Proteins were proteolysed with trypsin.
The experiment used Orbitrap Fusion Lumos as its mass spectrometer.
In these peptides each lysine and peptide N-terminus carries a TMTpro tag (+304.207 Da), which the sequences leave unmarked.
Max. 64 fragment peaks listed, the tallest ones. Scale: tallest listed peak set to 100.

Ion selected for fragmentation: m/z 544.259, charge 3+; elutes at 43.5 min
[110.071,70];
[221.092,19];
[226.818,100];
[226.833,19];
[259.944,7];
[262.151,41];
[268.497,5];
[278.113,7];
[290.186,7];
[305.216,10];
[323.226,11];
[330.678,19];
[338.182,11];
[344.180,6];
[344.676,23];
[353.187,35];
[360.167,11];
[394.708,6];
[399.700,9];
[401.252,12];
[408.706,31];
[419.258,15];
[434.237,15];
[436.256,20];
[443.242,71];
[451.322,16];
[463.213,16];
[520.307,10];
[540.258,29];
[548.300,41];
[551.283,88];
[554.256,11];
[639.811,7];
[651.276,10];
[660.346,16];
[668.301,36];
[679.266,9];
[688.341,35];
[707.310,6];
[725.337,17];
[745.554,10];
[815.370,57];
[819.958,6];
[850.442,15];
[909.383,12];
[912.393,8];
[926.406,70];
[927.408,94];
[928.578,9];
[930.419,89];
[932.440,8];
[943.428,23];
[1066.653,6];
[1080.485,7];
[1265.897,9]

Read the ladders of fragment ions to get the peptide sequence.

The precursor has m/z 544.259 and charge 3+, which gives a neutral mass of 1629.755 Da.

y ladder from the C-terminus, baseline water + proton = 19.018:
y2 262.151: +243.133 = a gap consistent with R + S
y4 554.256: +292.105 = a gap consistent with E + Y
y5 668.301: +114.045 = N
y6 815.370: +147.069 = F
y7 943.428: +128.058 = Q
y8 1080.485: +137.057 = H
Subtract the last y ion from the whole peptide (MH+): 550.28 = a gap consistent with D + M, after taking off the terminal +304.21

b ions read from the N-terminal end; the starting point is a proton (1.007):
b1 436.256: +435.249 = M with the terminal +304.21
b2 551.283: +115.027 = D
b3 688.341: +137.058 = H

That gives MDHQFN[292.105 Da][243.133 Da]; these steps do not settle the rest.

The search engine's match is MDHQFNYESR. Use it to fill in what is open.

- YE: calculated 292.106, observed 292.105
- SR: calculated 243.133, observed 243.133
Calculated mass 1629.753 Da; observed 1629.755 Da.

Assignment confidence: 99%
Fragment matches: 262.151 -> y2, 554.256 -> y4, 668.301 -> y5, 815.370 -> y6, 943.428 -> y7, 1080.485 -> y8, 436.256 -> b1, 551.283 -> b2, 688.341 -> b3, 344.676 -> b3^2+, 408.706 -> b4^2+, 651.276 -> y5-NH3, 926.406 -> y7-NH3, 463.213 -> y7-H2O^2+, 399.700 -> b4-H2O^2+, 660.346 -> a3, 278.113 -> int(NY), 110.071 -> imm H, 305.216 -> cleaved tag